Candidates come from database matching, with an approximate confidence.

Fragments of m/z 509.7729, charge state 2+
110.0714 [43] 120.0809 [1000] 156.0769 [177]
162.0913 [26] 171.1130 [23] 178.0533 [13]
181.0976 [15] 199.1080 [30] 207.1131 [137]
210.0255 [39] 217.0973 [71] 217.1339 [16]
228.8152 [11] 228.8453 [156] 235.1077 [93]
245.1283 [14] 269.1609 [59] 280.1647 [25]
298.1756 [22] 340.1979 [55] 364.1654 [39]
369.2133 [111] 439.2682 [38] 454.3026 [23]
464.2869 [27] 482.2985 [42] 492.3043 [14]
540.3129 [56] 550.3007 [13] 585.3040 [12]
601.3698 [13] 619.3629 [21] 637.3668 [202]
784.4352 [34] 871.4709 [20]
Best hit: FSFPTVALH (secure)
Calculated monoisotopic mass: 1017.5284 Da
Error: +2.8 ppm
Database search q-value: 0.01
From protein: Probable ATP-dependent RNA helicase DDX49 (DDX49, Q9Y6V7)
Residues: 271-279
Taxon: Homo sapiens
Neutral mass: 1017.531 Da
Specificity: one end was not made by the enzyme
Residues the ladder does not order: none
Peaks accounted for: 156.0769 -> y1 | 269.1609 -> y2 | 340.1979 -> y3 | 439.2682 -> y4 | 540.3129 -> y5 | 637.3668 -> y6 | 784.4352 -> y7 | 871.4709 -> y8 | 235.1077 -> b2 | 217.0973 -> b2-H2O | 364.1654 -> b3-H2O | 207.1131 -> a2 | 171.1130 -> int. VA | 181.0976 -> int. PT-H2O | 199.1080 -> int. PT | 217.1339 -> int. FP-CO | 245.1283 -> int. FP | 280.1647 -> int. PTV-H2O | 298.1756 -> int. PTV | 369.2133 -> int. PTVA | 482.2985 -> int. PTVAL | 110.0714 -> Imm-H | 120.0809 -> Imm-F

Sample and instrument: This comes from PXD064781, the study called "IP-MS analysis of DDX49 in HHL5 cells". Organism: Homo sapiens. Conditions of this sample: strain: HHL5; material: hepatocyte cell line cells; treatment: oleic acid/palmitic acid; time: 24 h; extract: anti-Flag immunoprecipitation, SDS-PAGE lane. Proteolytic enzyme: trypsin. Note that the data were acquired on Orbitrap Exploris 480 with HCD fragmentation.